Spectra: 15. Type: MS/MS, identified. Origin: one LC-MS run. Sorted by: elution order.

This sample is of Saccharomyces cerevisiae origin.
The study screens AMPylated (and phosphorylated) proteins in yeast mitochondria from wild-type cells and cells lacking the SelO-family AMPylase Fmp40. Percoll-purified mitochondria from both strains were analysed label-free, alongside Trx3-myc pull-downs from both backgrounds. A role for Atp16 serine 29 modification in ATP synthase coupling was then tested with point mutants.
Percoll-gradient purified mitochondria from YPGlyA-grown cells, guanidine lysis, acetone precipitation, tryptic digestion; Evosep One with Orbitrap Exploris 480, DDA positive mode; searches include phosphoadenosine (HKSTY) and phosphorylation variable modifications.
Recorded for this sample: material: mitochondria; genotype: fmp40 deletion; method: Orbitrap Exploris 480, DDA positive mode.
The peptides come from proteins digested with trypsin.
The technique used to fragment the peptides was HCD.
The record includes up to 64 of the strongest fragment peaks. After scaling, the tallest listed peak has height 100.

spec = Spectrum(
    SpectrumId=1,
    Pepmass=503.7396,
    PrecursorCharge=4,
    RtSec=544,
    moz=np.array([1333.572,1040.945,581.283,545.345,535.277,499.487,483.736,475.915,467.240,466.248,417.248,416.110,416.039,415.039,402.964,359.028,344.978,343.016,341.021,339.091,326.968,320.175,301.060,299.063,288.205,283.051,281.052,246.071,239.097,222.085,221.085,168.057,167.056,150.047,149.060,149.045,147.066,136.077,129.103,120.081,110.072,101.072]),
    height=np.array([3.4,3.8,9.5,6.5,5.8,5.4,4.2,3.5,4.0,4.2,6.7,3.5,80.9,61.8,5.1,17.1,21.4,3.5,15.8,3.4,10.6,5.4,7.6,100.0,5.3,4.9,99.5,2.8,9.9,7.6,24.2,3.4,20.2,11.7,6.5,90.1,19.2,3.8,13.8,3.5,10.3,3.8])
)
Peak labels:
ion	m/z
y2	288.205
y3	417.248
y4	545.345
y7 2+	466.248
b2	320.175
b3	467.240
b4	581.283
p-NH3 4+	499.487
imm. Q	101.072
imm. H	110.072
imm. F	120.081
imm. Y	136.077
Top hit: RYFNM(ox)SEHEEQKELR [90%]

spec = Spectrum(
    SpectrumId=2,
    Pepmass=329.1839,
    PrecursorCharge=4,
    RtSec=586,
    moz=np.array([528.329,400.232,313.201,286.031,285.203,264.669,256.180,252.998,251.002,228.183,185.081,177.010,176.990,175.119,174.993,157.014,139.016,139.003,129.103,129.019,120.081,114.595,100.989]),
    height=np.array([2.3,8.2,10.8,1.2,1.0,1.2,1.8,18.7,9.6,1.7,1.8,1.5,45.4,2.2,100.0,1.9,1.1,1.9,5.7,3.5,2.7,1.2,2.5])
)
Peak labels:
ion	m/z
y1	175.119
y3	400.232
y4	528.329
y4 2+	264.669
b2	256.180
b3	313.201
a2	228.183
a3	285.203
imm. F	120.081
Top hit: RVGPDNFKPQR [90%]

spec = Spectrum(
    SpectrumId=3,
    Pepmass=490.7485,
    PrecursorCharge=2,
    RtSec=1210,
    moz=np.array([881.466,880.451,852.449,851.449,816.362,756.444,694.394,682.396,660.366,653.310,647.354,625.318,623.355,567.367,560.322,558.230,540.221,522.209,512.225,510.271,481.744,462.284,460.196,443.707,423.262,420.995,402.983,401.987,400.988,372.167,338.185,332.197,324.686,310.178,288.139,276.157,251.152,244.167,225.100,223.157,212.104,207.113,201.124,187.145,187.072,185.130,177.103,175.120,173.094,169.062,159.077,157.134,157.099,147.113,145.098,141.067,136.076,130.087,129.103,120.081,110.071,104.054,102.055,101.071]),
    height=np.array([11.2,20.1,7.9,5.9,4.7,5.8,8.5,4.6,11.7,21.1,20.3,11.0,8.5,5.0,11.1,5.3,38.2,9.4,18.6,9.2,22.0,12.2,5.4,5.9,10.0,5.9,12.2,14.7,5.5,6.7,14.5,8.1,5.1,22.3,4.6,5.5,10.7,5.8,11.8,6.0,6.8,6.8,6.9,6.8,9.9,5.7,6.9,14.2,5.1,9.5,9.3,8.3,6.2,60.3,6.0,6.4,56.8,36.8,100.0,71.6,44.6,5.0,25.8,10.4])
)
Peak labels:
ion	m/z
y1	147.113
y2	310.178
y3	423.262
y4	560.322
y5	647.354
y7	851.449
b2	187.072
b5	558.230
y1-H2O	129.103
y1-NH3	130.087
b2-H2O	169.062
b5-H2O	540.221
b6-H2O	653.310
a1	102.055
a2	159.077
p-H2O 2+	481.744
int HL-CO	223.157
int SH	225.100
int HL	251.152
int SHL	338.185
int FSH	372.167
imm. H	110.071
imm. F	120.081
imm. Y	136.076
Top hit: EGFSHLYK [99%]

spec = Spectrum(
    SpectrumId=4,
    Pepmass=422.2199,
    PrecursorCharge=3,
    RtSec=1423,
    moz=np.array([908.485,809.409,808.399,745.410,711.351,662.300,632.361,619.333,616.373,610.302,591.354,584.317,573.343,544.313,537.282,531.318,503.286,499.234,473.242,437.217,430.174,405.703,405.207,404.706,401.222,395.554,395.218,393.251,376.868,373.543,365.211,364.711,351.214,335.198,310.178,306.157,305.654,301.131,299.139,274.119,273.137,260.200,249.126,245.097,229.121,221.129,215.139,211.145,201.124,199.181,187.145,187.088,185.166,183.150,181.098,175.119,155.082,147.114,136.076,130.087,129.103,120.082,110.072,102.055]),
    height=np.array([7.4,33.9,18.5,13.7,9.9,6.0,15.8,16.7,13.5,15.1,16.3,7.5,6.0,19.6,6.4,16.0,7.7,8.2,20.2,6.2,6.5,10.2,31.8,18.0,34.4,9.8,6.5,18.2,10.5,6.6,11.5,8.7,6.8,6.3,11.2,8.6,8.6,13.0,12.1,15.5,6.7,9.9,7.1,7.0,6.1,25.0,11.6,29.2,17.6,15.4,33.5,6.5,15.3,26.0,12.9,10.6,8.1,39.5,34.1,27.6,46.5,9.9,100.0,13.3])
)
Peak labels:
ion	m/z
y1	147.114
y2	310.178
y3	473.242
y4	610.302
y4 2+	305.654
y5	711.351
y6	808.399
y6 2+	404.706
b2	245.097
y1-H2O	129.103
y1-NH3	130.087
b2-CH4SO	181.098
b4-CH4SO	393.251
b6-CH4SO	591.354
int PTHY	499.234
int PTHYY	662.300
imm. H	110.072
imm. Y	136.076
Top hit: M(ox)PLVPTHYYK [99%]

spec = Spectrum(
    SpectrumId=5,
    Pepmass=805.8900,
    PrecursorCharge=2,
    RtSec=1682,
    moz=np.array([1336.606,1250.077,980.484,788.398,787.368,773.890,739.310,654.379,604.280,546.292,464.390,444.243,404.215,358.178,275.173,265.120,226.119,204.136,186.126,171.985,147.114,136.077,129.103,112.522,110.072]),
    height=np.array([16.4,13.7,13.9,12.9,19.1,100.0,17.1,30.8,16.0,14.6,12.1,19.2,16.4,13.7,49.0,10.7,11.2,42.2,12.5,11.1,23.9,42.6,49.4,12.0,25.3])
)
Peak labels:
ion	m/z
y1	147.114
y2	204.136
y3	275.173
y4	404.215
b3	444.243
b5	654.379
b9 2+	604.280
b10	1336.606
y1-H2O	129.103
y2-H2O	186.126
p-CH4SO 2+	773.890
imm. Y	136.077
Top hit: RWTPIM(ox)ENYEAGK [99%]

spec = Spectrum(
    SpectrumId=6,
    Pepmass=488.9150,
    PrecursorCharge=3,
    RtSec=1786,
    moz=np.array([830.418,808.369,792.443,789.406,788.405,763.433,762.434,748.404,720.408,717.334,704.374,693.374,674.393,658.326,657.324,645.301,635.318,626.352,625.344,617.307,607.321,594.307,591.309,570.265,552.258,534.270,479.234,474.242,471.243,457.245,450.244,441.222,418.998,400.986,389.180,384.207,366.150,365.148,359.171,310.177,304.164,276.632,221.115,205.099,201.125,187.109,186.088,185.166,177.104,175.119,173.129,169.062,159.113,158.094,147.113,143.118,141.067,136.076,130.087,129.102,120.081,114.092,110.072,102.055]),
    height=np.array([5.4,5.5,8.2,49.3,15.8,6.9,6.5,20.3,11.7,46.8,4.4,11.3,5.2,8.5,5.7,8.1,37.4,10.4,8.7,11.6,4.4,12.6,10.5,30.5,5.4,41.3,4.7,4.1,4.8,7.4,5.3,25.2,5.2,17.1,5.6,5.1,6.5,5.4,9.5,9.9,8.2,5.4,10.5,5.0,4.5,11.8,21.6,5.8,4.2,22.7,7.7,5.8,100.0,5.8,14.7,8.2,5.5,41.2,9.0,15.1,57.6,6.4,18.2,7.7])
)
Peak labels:
ion	m/z
y1	175.119
y2	304.164
y3	441.222
y3 2+	221.115
y4	570.265
y5	717.334
y5 2+	359.171
y6	830.418
b4	534.270
b5	635.318
b6	748.404
y1-NH3	158.094
y4-H2O	552.258
y4-H2O 2+	276.632
b5-H2O	617.307
a5	607.321
a6	720.408
imm. E	102.055
imm. H	110.072
imm. F	120.081
imm. Y	136.076
Top hit: RYVDTLFEHER [99%]

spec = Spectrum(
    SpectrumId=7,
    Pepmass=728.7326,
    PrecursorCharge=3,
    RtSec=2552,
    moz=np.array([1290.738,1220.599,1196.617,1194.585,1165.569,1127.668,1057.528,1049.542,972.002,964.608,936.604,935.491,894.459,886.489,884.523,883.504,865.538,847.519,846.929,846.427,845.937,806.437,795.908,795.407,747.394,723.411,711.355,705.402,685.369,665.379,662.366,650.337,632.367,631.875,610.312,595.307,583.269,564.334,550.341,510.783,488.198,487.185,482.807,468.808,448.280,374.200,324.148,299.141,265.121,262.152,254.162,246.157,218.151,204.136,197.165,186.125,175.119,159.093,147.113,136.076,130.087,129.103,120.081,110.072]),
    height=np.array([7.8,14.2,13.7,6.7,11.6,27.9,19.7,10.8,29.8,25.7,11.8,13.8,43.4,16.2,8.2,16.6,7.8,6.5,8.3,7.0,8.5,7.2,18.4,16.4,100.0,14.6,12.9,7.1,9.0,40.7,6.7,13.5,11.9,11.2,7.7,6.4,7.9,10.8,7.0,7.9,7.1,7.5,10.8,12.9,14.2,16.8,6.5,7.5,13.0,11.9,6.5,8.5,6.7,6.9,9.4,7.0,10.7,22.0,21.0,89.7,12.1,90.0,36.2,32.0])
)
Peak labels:
ion	m/z
y1	147.113
y4	448.280
y6	650.337
y7	747.394
y7 2+	374.200
y8	894.459
y9	1057.528
y10	1220.599
y17 2+	972.002
b8	865.538
b9	964.608
b9 2+	482.807
b10	1127.668
b10 2+	564.334
b11	1290.738
y1-H2O	129.103
y1-NH3	130.087
b8-H2O	847.519
a9	936.604
int PR	254.162
imm. F	120.081
imm. Y	136.076
Top hit: KIPRPVSSVYYFPSDTSIK [99%]

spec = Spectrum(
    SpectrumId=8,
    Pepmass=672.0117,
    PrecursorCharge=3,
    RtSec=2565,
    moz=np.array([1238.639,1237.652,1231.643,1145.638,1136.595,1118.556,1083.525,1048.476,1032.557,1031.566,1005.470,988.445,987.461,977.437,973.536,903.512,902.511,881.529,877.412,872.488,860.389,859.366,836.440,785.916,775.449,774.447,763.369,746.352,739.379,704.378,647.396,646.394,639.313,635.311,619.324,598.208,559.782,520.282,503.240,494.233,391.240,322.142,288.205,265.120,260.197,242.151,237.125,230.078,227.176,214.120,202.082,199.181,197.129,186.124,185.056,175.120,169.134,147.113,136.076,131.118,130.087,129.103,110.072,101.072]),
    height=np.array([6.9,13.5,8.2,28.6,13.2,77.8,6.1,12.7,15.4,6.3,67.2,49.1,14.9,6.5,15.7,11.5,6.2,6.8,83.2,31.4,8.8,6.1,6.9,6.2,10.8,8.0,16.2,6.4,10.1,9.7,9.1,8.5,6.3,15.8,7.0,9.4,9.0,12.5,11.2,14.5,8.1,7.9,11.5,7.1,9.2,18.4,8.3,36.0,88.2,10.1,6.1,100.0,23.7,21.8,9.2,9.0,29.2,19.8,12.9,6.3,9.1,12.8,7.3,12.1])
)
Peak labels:
ion	m/z
y1	175.120
y2	288.205
y7	872.488
y8	973.536
y9	1136.595
y10	1237.652
y10 2+	619.324
y12 2+	704.378
y13 2+	785.916
y14 2+	836.440
b2	230.078
a2	202.082
imm. Y	136.076
Top hit: DNITYGLTYTPTKEEIR [99%]

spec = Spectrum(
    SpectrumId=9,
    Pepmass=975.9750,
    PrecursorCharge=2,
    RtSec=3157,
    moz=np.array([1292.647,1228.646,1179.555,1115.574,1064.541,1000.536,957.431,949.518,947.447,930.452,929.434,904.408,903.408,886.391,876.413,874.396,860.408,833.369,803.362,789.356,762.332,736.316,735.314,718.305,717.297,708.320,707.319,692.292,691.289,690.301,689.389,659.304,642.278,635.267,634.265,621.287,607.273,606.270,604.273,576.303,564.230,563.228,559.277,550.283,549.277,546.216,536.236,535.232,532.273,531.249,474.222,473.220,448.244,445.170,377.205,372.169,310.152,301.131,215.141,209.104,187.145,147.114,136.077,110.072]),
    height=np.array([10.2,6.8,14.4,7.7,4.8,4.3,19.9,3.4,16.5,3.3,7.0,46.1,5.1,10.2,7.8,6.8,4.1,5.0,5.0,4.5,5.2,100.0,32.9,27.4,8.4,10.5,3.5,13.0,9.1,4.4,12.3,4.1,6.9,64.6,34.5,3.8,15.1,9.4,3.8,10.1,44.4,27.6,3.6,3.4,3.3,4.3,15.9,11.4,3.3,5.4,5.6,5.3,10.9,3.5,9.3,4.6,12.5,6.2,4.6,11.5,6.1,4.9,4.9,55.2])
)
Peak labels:
ion	m/z
y1	147.114
y3	377.205
y4	448.244
y5	576.303
y6	689.389
y8	949.518
y9	1064.541
y10	1179.555
y11	1292.647
b2	215.141
b5	531.249
b6	659.304
y5-NH3	559.277
y9-CH4SO	1000.536
y10-CH4SO	1115.574
y11-CH4SO	1228.646
y15-NH3 2+	860.408
b6-NH3	642.278
a2	187.145
Top hit: ITSDNQLDDM(ox)ILQATEK [90%]

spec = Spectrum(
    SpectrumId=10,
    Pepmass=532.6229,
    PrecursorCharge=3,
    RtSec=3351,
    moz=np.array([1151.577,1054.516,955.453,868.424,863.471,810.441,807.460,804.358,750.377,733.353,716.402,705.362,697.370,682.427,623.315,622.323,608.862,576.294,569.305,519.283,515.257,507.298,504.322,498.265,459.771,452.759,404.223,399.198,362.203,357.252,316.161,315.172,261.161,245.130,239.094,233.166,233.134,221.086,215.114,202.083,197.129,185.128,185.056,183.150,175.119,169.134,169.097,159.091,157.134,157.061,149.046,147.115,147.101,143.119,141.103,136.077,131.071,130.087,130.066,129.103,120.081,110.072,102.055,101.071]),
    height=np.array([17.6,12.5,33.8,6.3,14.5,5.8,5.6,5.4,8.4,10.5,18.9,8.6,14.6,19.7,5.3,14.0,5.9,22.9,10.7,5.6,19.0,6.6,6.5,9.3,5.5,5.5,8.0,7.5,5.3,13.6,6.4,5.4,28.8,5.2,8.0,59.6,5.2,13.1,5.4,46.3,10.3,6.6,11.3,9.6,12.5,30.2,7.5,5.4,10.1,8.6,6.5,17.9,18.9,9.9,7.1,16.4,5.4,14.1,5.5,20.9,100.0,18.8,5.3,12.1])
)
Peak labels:
ion	m/z
y1	147.115
y4	519.283
y5	705.362
y6	868.424
y7	955.453
y8	1054.516
y9	1151.577
y9 2+	576.294
b2	261.161
y1-H2O	129.103
y1-NH3	130.087
a2	233.166
imm. E	102.055
imm. F	120.081
imm. Y	136.077
imm. W	159.091
Top hit: LFIAPVSYWKEDK [99%]
Likely also present: SNFPDFPLK (2+, m/z 532.78): b2 202.083, y3 357.252, y4 504.322, y6 716.402, y7 863.471

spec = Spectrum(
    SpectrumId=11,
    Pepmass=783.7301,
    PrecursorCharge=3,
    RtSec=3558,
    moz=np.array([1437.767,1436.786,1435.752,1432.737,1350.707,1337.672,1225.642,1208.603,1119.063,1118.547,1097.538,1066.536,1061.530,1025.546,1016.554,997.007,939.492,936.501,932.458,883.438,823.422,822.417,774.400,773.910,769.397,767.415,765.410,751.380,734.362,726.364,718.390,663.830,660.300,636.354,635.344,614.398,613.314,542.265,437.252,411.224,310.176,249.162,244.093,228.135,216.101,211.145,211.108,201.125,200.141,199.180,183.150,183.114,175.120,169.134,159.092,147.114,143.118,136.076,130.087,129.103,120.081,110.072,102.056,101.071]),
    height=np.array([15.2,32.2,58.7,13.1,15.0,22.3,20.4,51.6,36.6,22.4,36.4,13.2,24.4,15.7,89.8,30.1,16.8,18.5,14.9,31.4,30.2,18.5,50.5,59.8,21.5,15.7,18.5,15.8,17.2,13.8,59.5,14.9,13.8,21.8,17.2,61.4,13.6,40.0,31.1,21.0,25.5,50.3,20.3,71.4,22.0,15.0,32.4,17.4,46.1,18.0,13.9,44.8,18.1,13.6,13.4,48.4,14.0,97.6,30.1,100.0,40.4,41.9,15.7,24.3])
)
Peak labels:
ion	m/z
y1	147.114
y2	310.176
y3	411.224
y4	542.265
y6	769.397
y7	883.438
y9	1097.538
y10	1225.642
y10 2+	613.314
y12	1435.752
y12 2+	718.390
y16 2+	939.492
y17 2+	997.007
y18 2+	1061.530
y19 2+	1118.547
b2	228.135
y1-H2O	129.103
y1-NH3	130.087
y6-H2O	751.380
y10-NH3	1208.603
y13-NH3 2+	773.910
b2-NH3	211.108
a2	200.141
int SL-H2O	183.114
int PL-CO	183.150
int SL	201.125
int PL	211.145
int NE	244.093
imm. Q	101.071
imm. E	102.056
imm. Y	136.076
Top hit: LNEDNSLQPLKDVNNIMTYK [90%]

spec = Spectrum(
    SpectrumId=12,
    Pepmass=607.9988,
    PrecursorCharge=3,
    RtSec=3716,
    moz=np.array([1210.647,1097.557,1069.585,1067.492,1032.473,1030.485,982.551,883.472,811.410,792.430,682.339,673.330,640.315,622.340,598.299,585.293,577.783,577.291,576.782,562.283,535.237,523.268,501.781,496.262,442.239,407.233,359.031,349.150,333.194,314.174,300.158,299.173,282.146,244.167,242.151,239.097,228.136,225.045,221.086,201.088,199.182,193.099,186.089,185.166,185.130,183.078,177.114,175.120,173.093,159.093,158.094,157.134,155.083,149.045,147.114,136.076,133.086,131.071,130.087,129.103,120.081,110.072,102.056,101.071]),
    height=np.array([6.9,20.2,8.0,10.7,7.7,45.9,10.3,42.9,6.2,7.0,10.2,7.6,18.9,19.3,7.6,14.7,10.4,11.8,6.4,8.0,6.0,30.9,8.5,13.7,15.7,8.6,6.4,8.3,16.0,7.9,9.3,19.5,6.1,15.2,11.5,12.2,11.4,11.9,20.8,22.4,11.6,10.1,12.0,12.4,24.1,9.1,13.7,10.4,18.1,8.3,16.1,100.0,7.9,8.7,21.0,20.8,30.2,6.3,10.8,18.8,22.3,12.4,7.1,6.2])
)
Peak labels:
ion	m/z
y1	147.114
y2	244.167
y3	407.233
y5	673.330
y7	883.472
y7 2+	442.239
y8	982.551
y9	1097.557
y10	1210.647
b2	201.088
b3	314.174
y1-H2O	129.103
y1-NH3	130.087
b2-H2O	183.078
a1	102.056
a2	173.093
int LNA	299.173
int ALD	300.158
int PLHEY	640.315
imm. H	110.072
imm. Y	136.076
Top hit: EALLNALDVPLHEYPK [99%]

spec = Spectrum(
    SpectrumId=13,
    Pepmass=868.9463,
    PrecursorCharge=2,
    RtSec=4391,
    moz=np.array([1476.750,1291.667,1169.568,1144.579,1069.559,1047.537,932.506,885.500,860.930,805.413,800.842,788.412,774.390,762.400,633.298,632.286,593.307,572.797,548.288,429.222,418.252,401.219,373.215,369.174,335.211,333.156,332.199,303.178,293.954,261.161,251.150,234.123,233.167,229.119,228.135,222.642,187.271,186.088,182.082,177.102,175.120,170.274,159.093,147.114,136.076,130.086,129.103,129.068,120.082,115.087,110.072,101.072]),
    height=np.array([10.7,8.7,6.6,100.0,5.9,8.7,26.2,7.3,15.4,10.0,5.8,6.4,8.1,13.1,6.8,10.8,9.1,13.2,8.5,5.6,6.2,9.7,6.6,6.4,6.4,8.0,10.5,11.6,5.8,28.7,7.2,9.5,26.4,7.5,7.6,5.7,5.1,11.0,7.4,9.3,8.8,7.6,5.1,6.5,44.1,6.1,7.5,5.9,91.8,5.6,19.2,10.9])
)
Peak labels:
ion	m/z
y1	175.120
y3	303.178
y7	762.400
y9	932.506
y10	1047.537
y11	1144.579
y11 2+	572.797
y12	1291.667
y14	1476.750
b2	261.161
b3	332.199
b5	593.307
b4-NH3	429.222
a2	233.167
int GA	129.068
int AN	186.088
int VGA	228.135
int ANF	333.156
imm. Q	101.072
imm. F	120.082
Top hit: FLANFPDGLQTMVGAR [99%]

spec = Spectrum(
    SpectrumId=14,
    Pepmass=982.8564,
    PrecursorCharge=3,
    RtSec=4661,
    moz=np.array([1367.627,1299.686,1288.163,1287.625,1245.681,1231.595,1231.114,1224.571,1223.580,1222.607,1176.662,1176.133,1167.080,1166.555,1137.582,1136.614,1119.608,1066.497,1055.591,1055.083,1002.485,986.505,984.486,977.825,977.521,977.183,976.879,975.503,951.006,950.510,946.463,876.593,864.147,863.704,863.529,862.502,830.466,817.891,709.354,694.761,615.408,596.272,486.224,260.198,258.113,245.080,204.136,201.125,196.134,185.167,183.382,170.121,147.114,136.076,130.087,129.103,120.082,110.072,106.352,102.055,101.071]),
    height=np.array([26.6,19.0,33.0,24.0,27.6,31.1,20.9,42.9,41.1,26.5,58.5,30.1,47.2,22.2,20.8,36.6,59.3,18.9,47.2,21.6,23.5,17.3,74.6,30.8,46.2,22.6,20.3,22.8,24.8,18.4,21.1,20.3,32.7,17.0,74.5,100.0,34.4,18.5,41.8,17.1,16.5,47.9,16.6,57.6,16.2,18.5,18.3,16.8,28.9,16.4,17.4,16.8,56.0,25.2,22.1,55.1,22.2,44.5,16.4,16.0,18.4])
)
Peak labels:
ion	m/z
y1	147.114
y2	260.198
y5	615.408
y15 2+	862.502
y19 2+	1055.083
y20 2+	1119.608
y21 2+	1176.133
b2	245.080
b5	596.272
b6	709.354
b22 2+	1231.114
b23 2+	1287.625
y1-H2O	129.103
y1-NH3	130.087
b18-H2O 2+	986.505
a1	102.055
p-NH3 3+	977.183
int QDEL	486.224
imm. Q	101.071
imm. H	110.072
p-NH3 3+ isotope	977.521
y19 2+ isotope	1055.591
Top hit: EDITHIEGNVDPVRDLSVVQDELILK [90%]

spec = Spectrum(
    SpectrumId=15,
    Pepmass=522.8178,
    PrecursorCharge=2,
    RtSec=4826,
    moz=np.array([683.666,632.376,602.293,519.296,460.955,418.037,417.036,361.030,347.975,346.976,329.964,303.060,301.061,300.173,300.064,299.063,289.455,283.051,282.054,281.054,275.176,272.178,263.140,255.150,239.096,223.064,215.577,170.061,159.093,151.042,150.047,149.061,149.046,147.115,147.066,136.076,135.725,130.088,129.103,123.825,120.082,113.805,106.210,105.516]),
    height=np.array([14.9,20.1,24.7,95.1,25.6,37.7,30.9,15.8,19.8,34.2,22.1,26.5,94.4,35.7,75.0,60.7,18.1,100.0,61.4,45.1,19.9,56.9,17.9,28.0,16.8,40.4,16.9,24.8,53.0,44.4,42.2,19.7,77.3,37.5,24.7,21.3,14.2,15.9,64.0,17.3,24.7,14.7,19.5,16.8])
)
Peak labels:
ion	m/z
y1	147.115
y2	275.176
y4	519.296
y5	632.376
b2	300.173
y1-H2O	129.103
y1-NH3	130.088
a2	272.178
imm. F	120.082
imm. W	159.093
Top hit: WLLLPFQK [98%]